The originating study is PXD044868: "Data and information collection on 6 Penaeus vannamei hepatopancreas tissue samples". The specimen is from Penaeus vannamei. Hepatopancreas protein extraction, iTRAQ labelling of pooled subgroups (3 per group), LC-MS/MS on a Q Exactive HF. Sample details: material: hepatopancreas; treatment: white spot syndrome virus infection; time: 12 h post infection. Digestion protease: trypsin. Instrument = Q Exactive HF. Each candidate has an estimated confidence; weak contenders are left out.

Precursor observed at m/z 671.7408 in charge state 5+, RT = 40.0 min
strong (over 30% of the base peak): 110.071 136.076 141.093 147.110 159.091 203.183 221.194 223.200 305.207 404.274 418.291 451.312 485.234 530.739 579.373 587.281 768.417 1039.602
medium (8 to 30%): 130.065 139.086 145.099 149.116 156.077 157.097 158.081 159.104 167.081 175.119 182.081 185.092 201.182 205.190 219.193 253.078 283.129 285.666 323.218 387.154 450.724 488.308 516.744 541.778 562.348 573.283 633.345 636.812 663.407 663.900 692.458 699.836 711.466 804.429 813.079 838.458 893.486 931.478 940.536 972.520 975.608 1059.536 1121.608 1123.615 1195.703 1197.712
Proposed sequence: [+304.2054]-GHAASGDC[+57.0215]IVSGWGTTSEGGSTPSVLQK[+304.2054]
Estimated probability: 0.90
Next best: -
Matched intensity: 30%; Backbone bonds with an ion: 9 of 27; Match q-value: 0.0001
Peak identities: 451.312: y1 | 579.373: y2 | 692.458: y3 | 975.608: y6 | 488.308: y6²⁺ | 285.666: b3²⁺ | 450.724: b7²⁺ | 530.739: b8²⁺ | 587.281: b9²⁺ | 636.812: b10²⁺ | 562.348: y2-NH3 | 699.836: b12-H2O²⁺ | 110.071: immonium H | 159.091: immonium W